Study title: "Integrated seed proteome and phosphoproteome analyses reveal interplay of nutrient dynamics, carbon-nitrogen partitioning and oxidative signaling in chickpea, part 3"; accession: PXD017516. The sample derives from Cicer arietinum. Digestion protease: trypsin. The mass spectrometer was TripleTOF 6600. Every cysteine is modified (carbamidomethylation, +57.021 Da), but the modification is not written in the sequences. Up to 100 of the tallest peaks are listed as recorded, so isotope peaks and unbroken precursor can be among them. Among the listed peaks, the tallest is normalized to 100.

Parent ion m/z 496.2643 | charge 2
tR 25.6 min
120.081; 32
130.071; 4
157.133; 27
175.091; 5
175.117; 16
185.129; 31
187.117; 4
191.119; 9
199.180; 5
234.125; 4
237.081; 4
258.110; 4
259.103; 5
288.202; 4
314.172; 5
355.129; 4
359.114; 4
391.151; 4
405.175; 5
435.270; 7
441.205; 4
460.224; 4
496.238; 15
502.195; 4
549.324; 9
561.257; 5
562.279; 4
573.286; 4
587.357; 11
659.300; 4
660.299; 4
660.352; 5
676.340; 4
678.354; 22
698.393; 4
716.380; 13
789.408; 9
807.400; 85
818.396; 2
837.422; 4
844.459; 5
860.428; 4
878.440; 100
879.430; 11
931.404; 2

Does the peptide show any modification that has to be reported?
No modification to report.

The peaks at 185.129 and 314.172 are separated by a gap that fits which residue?
They sit 129.043 apart, and that matches glutamate (E) (residue mass 129.043).

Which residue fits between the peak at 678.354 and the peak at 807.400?
Subtraction gives 129.046, which matches the residue mass of glutamate (E) (129.043).

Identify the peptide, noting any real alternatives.
#1 IAEENFLR (very strong, 99%)

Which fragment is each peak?
immonium F (120.08), a2 (157.13), y1 (175.12), b2 (185.13), y2 (288.20), b3 (314.17), y3 (435.27), y4 (549.32), y5-H2O (660.35), y5 (678.35), y6 (807.40), y7-H2O (860.43), y7 (878.44)

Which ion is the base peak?
Peak at m/z 878.440, assigned y7: the last 7 residues (AEENFLR), charge 1+.

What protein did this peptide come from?
starch synthase (LOC101503104, A0A1S2XAA6), residues 242 to 249.

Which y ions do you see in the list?
y1, y2, y3, y4, y5, y6 and y7.